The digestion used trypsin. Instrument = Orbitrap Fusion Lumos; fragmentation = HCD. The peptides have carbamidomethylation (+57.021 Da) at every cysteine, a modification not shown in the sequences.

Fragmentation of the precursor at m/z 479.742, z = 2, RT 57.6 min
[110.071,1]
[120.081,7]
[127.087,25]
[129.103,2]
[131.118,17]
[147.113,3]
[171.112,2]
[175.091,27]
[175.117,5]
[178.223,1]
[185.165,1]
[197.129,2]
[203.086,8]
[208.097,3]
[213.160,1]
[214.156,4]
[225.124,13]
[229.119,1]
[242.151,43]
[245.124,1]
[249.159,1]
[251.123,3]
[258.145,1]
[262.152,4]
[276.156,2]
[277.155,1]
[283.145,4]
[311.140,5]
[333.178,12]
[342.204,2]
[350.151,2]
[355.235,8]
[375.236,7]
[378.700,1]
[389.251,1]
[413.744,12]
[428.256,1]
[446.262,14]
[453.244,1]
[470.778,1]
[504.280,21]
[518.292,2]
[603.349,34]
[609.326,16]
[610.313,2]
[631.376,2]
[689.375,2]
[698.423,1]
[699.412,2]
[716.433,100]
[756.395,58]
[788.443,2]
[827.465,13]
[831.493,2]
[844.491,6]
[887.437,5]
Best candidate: AMFYIGEK [0.99]
Elemental formula: C45H67N9O12S | Monoisotopic mass: 957.4630 Da | Bonds covered: 7 of 7 | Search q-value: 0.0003
Peak identities: 147.11 [y1]; 276.16 [y2]; 333.18 [y3]; 446.26 [y4]; 609.33 [y5]; 756.40 [y6]; 378.70 [y6^2+]; 887.44 [y7]; 203.09 [b2]; 350.15 [b3]; 129.10 [y1-H2O]; 258.15 [y2-H2O]; 428.26 [y4-H2O]; 175.09 [a2]; 120.08 [imm. F]
Another precursor seems to contribute: KHLEINPDHSIIETLR, charge 4, m/z 479.52; its peaks: 175.12 [y1]; 389.25 [y3]; 518.29 [y4]; 631.38 [y5]; 831.49 [y7]